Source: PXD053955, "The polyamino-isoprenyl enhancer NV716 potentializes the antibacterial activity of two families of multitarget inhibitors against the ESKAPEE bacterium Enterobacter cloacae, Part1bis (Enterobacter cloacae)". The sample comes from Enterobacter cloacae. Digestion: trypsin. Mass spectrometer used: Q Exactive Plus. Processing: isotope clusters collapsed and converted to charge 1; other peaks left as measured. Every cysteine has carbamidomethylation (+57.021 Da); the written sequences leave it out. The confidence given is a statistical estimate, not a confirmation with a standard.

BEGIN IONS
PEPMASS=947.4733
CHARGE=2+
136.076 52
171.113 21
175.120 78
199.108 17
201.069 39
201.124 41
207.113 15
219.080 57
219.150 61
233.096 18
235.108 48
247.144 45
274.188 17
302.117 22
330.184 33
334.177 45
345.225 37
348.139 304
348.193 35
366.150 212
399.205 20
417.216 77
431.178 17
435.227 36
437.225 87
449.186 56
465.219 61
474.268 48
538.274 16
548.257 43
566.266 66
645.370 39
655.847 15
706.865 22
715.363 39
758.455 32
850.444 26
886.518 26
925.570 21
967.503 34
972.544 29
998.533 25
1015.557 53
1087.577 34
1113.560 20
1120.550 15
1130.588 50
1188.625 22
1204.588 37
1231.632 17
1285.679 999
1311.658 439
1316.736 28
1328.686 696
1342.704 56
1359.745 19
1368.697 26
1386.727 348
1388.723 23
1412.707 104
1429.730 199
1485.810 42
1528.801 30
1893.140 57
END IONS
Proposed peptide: MSFVTPTDEQLK[Carbamyl]EAVR
Posterior probability: 90%
Other contenders: none found
Mods: carbamylation on K12
Formula: C81H132N22O28S
Calculated monoisotopic mass: 1892.9302 Da
Error: +1.0 ppm
Bond coverage: 14 of 15
Fragment ions:
171.113: int AV
175.120: y1
199.108: int TP
201.069: b2-18
201.124: int VT
207.113: int SF-28
219.080: b2
219.150: int FV-28
235.108: int SF
247.144: int FV
274.188: y2
330.184: int FVT-18
334.177: int SFV
345.225: y3
348.139: b3-18
348.193: int FVT
366.150: b3
435.227: int SFVT
437.225: a4
465.219: b4
474.268: y4
538.274: a5
548.257: b5-18
566.266: b5
645.370: y5
655.847: y11-18^2
715.363: y12^2
758.455: y6
886.518: y7
998.533: y8-17
1015.557: y8
1113.560: y9-17
1130.588: y9
1231.632: y10
1311.658: y11-17
1328.686: y11
1412.707: y12-17
1429.730: y12
1528.801: y13